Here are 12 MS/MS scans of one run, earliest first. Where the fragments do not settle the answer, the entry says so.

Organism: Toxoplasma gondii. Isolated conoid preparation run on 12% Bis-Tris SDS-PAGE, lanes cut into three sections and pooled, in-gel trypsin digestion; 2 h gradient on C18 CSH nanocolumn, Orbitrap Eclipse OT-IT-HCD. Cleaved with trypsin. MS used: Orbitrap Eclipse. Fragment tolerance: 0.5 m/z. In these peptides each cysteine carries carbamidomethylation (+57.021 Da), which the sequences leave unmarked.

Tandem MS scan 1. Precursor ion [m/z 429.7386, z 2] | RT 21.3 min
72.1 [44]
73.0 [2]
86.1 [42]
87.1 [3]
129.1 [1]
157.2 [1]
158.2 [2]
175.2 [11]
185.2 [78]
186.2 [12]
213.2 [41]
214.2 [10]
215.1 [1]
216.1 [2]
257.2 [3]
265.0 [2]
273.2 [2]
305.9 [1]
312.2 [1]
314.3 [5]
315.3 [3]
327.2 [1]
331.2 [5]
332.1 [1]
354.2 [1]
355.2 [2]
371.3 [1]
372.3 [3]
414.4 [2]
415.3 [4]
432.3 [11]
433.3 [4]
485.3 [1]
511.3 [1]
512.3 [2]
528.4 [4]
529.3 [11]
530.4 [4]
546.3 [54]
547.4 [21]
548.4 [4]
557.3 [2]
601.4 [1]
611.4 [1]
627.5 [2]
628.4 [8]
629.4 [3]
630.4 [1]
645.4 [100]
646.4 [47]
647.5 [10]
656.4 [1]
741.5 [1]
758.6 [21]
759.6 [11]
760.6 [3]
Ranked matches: {"AWGVGGRR": "tentative, 50%"}
Neutral mass: 857.463 Da
Peak identities: {"72.1": "immonium V", "175.2": "y1", "314.3": "y2-NH3", "331.2": "y2", "528.4": "b6"}

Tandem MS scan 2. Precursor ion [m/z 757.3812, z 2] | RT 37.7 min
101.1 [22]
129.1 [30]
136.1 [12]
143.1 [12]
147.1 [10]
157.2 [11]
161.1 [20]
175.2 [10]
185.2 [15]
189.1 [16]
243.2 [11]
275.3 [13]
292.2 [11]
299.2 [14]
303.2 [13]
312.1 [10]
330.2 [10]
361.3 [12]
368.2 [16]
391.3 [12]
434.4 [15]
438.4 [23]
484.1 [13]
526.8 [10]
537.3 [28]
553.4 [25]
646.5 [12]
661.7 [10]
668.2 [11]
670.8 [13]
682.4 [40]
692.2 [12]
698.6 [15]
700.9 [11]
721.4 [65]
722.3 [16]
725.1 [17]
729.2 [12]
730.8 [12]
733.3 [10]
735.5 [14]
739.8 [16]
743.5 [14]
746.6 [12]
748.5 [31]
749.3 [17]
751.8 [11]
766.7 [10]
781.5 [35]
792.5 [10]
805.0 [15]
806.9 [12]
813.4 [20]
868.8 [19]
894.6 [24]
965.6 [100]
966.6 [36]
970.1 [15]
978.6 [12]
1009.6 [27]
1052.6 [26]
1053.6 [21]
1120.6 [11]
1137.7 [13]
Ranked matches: {"LAGGYSPFPSPHGAR": "confident, 99%"}
Elemental formula: C69H100N20O19
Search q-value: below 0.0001
Neutral mass: 1512.748 Da
Residues the ladder does not order: P9-S10, P11-H12, G13-A14
Peak identities: {"136.1": "immonium Y", "157.2": "a2 or y1-H2O", "175.2": "y1", "185.2": "b2", "299.2": "b4", "303.2": "y3", "361.3": "y7++", "434.4": "a5", "537.3": "y5", "646.5": "b7", "700.9": "y14++", "721.4": "y7", "722.3": "y7 13C", "748.5": "prec-H2O++", "965.6": "y9", "966.6": "y9 13C", "1052.6": "y10", "1053.6": "y10 13C"}

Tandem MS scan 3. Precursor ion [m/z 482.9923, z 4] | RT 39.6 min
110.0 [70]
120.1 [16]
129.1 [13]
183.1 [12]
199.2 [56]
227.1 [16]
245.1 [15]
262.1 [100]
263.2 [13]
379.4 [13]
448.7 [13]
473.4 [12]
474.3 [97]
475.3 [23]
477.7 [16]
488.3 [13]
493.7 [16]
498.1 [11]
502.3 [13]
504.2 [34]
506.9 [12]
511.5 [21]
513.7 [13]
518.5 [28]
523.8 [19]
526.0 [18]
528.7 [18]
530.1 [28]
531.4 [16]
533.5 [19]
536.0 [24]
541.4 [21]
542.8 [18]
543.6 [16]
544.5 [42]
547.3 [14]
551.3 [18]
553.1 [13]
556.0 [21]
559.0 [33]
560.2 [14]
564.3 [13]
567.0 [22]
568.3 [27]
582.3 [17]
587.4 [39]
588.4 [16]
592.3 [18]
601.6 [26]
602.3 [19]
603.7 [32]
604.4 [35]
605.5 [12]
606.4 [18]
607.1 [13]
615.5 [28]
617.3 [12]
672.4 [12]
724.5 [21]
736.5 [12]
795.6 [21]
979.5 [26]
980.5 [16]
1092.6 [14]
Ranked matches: {"LLDEDHPSQVAHLPDSR": "confident, 99%"}
Elemental formula: C82H129N25O29
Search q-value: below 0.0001
Neutral mass: 1927.940 Da
Residues the ladder does not order: L1-V10, P14-D15, S16-R17
Peak identities: {"110.0": "immonium H", "199.2": "a2", "262.1": "y2", "448.7": "y12+++ or b12+++", "474.3": "y4", "475.3": "y4 13C", "518.5": "b9++ or b14+++", "559.0": "b10-H2O++", "587.4": "y5", "588.4": "y5 13C", "603.7": "b11++ or y11++", "724.5": "y6", "795.6": "y7", "1092.6": "y10-NH3"}

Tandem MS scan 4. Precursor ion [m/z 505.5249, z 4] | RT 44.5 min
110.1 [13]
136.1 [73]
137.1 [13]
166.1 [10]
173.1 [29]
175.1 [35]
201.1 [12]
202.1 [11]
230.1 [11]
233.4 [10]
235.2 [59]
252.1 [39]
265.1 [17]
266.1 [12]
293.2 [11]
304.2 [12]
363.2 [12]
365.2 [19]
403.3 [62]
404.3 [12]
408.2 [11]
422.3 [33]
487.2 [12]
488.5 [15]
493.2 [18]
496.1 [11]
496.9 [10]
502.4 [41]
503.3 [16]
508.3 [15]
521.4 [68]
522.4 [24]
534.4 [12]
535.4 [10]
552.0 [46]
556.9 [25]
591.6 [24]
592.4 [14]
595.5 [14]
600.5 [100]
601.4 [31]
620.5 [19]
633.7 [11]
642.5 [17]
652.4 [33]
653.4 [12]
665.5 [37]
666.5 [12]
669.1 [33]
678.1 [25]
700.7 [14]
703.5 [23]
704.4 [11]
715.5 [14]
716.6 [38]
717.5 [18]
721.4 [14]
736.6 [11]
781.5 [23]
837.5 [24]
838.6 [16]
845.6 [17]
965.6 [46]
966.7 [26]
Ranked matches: {"NHLGVVTVPHQTAYVVER": "confident, 99%"}
Elemental formula: C90H143N27O26
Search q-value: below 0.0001
Neutral mass: 2018.070 Da
Residues the ladder does not order: N1-H2
Peak identities: {"110.1": "immonium H", "136.1": "immonium Y", "175.1": "y1", "252.1": "b2", "304.2": "y2", "365.2": "b3", "403.3": "y3", "422.3": "b4", "502.4": "y4", "503.3": "y4 13C", "521.4": "b5", "522.4": "b5 13C", "552.0": "y9++", "600.5": "y10++", "620.5": "b6", "642.5": "b12++", "665.5": "y5", "666.5": "y5 13C", "669.1": "b13-H2O++", "678.1": "b13++", "700.7": "y12++", "703.5": "b7-H2O", "721.4": "b7", "736.6": "y6", "837.5": "y7", "838.6": "y7 13C", "965.6": "y8", "966.7": "y8 13C"}

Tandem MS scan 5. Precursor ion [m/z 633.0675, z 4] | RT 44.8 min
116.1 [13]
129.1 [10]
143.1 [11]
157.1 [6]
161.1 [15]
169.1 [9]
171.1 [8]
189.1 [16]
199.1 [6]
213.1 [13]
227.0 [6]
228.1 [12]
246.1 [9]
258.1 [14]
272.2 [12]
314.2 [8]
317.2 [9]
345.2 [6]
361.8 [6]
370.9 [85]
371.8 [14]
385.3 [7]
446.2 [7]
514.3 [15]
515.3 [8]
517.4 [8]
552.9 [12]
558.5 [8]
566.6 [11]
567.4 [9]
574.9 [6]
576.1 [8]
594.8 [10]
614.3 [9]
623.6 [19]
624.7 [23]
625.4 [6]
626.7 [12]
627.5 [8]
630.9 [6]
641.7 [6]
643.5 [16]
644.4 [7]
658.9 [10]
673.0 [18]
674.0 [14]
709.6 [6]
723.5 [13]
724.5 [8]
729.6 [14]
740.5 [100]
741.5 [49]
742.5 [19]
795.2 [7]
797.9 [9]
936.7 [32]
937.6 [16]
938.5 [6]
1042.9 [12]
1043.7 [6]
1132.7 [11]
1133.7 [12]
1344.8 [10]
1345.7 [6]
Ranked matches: {"STGVTPDPSVHKEEEPVPEELPR": "confident, 99%"}
Elemental formula: C109H173N29O40
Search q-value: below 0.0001
Neutral mass: 2528.241 Da
Residues the ladder does not order: S1-T2, P6-D7, P8-V10, H11-V17, P22-R23
Peak identities: {"161.1": "a2", "171.1": "b2-H2O", "189.1": "b2", "228.1": "b3-H2O", "246.1": "b3", "272.2": "y2", "317.2": "a4", "345.2": "b4", "370.9": "y6++", "385.3": "y3", "446.2": "b5", "514.3": "y4", "625.4": "y5-H2O", "643.5": "y5", "644.4": "y5 13C", "673.0": "b19+++", "740.5": "y6", "741.5": "y6 13C", "795.2": "y13++", "936.7": "y16++", "1042.9": "y18++", "1133.7": "y20-H2O++"}

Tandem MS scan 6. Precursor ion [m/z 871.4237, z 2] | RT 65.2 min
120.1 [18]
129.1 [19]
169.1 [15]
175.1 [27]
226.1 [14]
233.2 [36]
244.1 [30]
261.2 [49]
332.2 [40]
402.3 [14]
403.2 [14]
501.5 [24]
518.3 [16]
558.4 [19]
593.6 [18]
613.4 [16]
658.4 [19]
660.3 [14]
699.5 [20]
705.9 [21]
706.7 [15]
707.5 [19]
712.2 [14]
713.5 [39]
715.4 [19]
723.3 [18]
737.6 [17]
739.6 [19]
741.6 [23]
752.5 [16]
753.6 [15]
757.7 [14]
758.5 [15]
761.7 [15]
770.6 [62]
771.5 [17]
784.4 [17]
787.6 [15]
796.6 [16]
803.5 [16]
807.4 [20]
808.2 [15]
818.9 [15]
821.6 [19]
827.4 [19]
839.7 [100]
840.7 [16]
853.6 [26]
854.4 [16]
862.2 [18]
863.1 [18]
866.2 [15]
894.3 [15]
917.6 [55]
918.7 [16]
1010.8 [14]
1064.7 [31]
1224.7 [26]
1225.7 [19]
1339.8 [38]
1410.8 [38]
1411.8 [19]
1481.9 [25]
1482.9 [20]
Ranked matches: {"M(ox)LAADCFFGPDVVKR": "confident, 99%"}
Elemental formula: C77H120N20O22S2
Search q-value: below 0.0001
Neutral mass: 1740.833 Da
Residues the ladder does not order: M1-L2, P10-D11, V13-K14
Peak identities: {"175.1": "y1", "233.2": "a2", "261.2": "b2", "332.2": "b3", "402.3": "y3", "403.2": "b4", "501.5": "y4", "518.3": "b5", "660.3": "b6-H2O", "705.9": "y12++", "713.5": "y6", "741.6": "y13++", "752.5": "y7-H2O", "770.6": "y7", "771.5": "y7 13C", "784.4": "b14++", "807.4": "b7-H2O", "917.6": "y8", "918.7": "y8 13C", "1064.7": "y9", "1224.7": "y10", "1225.7": "y10 13C", "1339.8": "y11", "1410.8": "y12", "1411.8": "y12 13C", "1481.9": "y13", "1482.9": "y13 13C"}

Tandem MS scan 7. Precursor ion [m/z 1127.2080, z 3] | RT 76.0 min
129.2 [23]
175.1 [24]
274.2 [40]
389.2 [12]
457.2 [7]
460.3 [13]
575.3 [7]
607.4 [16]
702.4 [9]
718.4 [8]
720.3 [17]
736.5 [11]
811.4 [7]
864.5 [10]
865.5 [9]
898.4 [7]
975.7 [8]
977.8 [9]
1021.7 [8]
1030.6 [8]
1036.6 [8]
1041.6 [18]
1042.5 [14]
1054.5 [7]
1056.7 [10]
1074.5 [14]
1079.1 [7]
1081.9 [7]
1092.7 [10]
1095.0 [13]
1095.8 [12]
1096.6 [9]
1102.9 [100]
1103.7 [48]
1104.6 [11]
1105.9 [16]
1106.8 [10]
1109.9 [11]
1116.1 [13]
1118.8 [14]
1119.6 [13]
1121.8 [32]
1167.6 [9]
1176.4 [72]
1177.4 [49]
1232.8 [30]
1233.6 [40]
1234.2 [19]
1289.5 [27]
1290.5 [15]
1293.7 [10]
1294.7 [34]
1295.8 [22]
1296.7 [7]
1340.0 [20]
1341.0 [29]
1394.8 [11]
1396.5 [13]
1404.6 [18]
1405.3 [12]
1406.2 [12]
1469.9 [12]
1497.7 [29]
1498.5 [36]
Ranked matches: {"EEKGEETLLFPSAFFSSSSERPLPGHESER": "fairly confident, 90%"}
Elemental formula: C148H223N39O52
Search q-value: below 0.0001
Neutral mass: 3378.602 Da
Residues the ladder does not order: E1-K3, G4-E5, T7-L8, L9-F10, S12-L23, P24-E29
Peak identities: {"175.1": "y1", "702.4": "b6", "811.4": "y7", "1054.5": "y19++", "1102.9": "y20++", "1176.4": "b10 or y21++", "1232.8": "y22++", "1289.5": "y11-NH3 or y23++", "1340.0": "y24++", "1404.6": "y25++", "1497.7": "y27++"}

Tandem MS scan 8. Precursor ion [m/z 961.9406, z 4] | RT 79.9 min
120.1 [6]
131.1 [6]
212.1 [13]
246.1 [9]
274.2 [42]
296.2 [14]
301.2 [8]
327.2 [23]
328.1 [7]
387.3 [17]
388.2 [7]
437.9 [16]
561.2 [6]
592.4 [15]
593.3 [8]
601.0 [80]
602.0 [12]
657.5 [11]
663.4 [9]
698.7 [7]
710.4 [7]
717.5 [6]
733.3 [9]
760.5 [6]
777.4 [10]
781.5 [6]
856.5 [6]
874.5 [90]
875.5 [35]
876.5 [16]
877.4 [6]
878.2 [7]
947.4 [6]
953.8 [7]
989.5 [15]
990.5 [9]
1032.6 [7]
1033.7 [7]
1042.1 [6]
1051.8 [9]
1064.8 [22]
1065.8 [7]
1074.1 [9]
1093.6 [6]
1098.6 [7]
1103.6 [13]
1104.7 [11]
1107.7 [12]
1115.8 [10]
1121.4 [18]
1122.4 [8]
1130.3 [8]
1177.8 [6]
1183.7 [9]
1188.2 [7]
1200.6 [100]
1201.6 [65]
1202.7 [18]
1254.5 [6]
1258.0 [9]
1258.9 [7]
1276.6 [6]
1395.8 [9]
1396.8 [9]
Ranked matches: {"LCLPYDNAFSTETRLPM(ox)TSCGTLPNDPNACSVAR": "fairly confident, 90%"}
Elemental formula: C160H254N46O56S4
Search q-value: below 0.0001
Neutral mass: 3843.733 Da
Residues the ladder does not order: L1-C2, Y5-A8, F9-L15, P16-S19, C20-T22, C30-R34
Peak identities: {"120.1": "immonium F", "246.1": "y2 or a2", "274.2": "b2", "387.3": "b3", "437.9": "y8++", "592.4": "y5", "593.3": "y5 13C", "601.0": "y11++", "657.5": "y12++", "663.4": "y6", "760.5": "y7-NH3", "777.4": "y7", "856.5": "y8-H2O", "874.5": "y8", "875.5": "y8 13C", "947.4": "b8", "989.5": "y9", "990.5": "y9 13C", "1032.6": "y19++", "1098.6": "b19-H2O++", "1103.6": "y10", "1104.7": "y10 13C", "1107.7": "b19++", "1121.4": "y30+++", "1183.7": "y11-NH3", "1200.6": "y11", "1201.6": "y11 13C"}

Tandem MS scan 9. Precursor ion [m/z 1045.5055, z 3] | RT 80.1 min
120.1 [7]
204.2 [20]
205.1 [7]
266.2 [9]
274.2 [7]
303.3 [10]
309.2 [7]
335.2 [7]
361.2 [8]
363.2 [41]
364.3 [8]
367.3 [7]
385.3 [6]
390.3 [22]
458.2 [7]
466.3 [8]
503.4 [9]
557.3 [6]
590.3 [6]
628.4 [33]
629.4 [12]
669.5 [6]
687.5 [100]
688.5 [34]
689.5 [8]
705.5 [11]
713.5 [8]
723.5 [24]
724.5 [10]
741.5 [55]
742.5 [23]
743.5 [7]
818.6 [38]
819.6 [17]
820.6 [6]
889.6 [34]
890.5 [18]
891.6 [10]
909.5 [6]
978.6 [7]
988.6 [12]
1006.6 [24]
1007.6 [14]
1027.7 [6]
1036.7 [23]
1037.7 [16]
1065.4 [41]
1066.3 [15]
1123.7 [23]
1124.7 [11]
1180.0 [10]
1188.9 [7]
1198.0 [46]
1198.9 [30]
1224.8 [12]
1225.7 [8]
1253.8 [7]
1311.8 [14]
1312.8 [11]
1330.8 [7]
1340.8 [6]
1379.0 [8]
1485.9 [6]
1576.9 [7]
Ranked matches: {"GFSSPPPAPPAPPSTSSSSSSTSFAMPSLSVGK": "confident, 99%"}
Elemental formula: C137H212N34O48S
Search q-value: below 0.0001
Neutral mass: 3133.495 Da
Residues the ladder does not order: G1-S4, P5-A8, P9-A11, P12-S20, S21-T22, P27-S28, G32-K33
Peak identities: {"120.1": "immonium F", "204.2": "y2", "274.2": "b3-H2O", "303.3": "y3", "390.3": "y4", "458.2": "b5-H2O", "503.4": "y5", "669.5": "y7-H2O", "687.5": "y7", "688.5": "y7 13C", "713.5": "a8", "723.5": "b8-H2O", "724.5": "b8-H2O 13C", "741.5": "b8", "742.5": "b8 13C", "818.6": "y8", "819.6": "y8 13C", "889.6": "y9", "890.5": "y9 13C", "978.6": "a11", "988.6": "b11-H2O", "1006.6": "b11", "1007.6": "b11 13C", "1036.7": "y10", "1037.7": "y10 13C", "1065.4": "y22++", "1123.7": "y11", "1124.7": "y11 13C", "1188.9": "y25-H2O++", "1198.0": "y25++", "1224.8": "y12 or b26++", "1311.8": "y13", "1312.8": "y13 13C", "1379.0": "y29++"}

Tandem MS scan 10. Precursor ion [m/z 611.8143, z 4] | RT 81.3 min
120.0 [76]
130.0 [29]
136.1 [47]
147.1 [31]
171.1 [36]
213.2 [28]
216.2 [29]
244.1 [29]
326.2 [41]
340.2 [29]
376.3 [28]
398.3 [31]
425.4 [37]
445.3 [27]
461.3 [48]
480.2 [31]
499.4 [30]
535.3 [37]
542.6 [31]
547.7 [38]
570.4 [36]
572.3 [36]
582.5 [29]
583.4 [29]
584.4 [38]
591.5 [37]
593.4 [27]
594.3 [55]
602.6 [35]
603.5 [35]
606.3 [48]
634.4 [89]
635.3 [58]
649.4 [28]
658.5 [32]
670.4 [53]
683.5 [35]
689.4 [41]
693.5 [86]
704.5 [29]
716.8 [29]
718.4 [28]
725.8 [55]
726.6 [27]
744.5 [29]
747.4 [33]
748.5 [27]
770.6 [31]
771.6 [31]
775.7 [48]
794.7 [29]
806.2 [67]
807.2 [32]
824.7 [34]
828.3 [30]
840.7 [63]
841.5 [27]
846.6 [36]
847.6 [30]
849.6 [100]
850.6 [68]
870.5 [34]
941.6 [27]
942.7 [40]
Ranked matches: {"CM(ox)LGGVLSCGLTHTAVTPLDVVK": "fairly confident, 90%"}
Elemental formula: C104H178N28O33S3
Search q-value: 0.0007
Neutral mass: 2443.228 Da
Residues the ladder does not order: C1-G5, C9-T14, V16-T17, P18-V22
Peak identities: {"130.0": "y1-NH3", "147.1": "y1", "535.3": "b5", "634.4": "b6", "670.4": "y6", "747.4": "b7", "806.2": "y15++", "849.6": "y16++", "870.5": "y8", "941.6": "y9"}

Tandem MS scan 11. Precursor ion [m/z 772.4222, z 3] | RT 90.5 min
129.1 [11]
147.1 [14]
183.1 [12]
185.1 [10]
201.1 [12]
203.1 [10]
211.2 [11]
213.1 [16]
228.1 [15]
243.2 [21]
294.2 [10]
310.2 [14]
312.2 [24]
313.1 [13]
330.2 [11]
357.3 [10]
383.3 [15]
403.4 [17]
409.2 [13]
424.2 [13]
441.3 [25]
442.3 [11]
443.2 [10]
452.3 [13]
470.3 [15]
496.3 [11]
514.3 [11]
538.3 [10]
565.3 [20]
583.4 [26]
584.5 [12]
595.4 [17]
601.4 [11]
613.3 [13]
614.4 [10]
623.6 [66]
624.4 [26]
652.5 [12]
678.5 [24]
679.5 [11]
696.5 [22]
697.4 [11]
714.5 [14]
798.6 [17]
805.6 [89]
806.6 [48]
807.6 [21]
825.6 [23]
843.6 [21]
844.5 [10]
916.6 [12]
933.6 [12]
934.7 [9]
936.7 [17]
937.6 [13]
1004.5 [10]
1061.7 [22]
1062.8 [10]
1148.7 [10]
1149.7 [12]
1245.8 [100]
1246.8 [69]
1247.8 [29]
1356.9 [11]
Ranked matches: {"ETVASLLEVQPSGAQPLSVVYK": "confident, 99%"}
Elemental formula: C104H171N25O34
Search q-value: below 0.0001
Neutral mass: 2314.245 Da
Residues the ladder does not order: E1-V3, A4-L6, V9-Q10, P16-L17, S18-V19
Peak identities: {"147.1": "y1", "203.1": "a2", "213.1": "b2-H2O", "310.2": "y2", "330.2": "b3", "383.3": "b4-H2O", "403.4": "y7++", "409.2": "y3", "470.3": "b5-H2O", "583.4": "b6-H2O", "595.4": "y5", "601.4": "b6", "623.6": "y12++", "678.5": "y13-H2O++", "696.5": "b7-H2O", "697.4": "b7-H2O 13C", "714.5": "b7", "805.6": "y7", "806.6": "y7 13C", "825.6": "b8-H2O", "843.6": "b8", "844.5": "b8 13C", "916.6": "y8-NH3", "933.6": "y8", "1004.5": "y9", "1061.7": "y10", "1062.8": "y10 13C", "1148.7": "y11", "1149.7": "b11-H2O", "1245.8": "y12", "1246.8": "y12 13C"}

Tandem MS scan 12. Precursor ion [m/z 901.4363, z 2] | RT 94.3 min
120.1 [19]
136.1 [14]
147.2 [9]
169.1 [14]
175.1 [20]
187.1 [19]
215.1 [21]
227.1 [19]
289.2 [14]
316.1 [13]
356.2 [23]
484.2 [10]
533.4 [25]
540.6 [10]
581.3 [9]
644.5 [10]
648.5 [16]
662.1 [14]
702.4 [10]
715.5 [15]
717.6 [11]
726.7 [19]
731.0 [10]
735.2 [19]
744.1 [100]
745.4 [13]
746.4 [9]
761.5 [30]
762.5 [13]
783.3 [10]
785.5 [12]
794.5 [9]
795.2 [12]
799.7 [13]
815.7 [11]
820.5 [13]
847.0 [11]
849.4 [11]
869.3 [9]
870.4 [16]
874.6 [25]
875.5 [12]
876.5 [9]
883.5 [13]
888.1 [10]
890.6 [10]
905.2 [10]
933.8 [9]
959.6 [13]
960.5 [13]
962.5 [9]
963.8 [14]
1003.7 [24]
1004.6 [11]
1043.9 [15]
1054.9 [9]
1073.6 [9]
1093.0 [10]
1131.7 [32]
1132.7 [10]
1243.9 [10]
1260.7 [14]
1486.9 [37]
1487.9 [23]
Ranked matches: {"DVTPEEQELLDMINR": "confident, 99%"}
Elemental formula: C75H124N20O29S
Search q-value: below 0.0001
Neutral mass: 1800.858 Da
Residues the ladder does not order: D1-V2, P4-E5, M12-I13
Peak identities: {"175.1": "y1", "187.1": "a2", "215.1": "b2", "289.2": "y2", "316.1": "b3", "533.4": "y4", "648.5": "y5", "744.1": "y12++", "761.5": "y6", "762.5": "y6 13C", "794.5": "y13++", "874.6": "y7", "875.5": "y7 13C", "1003.7": "y8", "1004.6": "y8 13C", "1131.7": "y9", "1132.7": "y9 13C", "1260.7": "y10", "1486.9": "y12", "1487.9": "y12 13C"}